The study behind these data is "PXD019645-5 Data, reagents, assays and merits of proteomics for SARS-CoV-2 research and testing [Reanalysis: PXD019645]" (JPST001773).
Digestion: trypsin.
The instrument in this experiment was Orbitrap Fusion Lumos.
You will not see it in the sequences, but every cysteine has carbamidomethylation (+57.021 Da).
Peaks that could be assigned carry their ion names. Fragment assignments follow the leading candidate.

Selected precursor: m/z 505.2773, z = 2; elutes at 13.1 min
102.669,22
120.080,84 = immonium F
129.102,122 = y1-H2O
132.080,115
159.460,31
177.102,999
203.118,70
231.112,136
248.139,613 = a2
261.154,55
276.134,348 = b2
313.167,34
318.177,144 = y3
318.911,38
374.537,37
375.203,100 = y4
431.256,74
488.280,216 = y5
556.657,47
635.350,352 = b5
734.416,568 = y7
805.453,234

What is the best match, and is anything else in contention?
M[Oxidation]KFVIGNGK
Est. probability: 0.90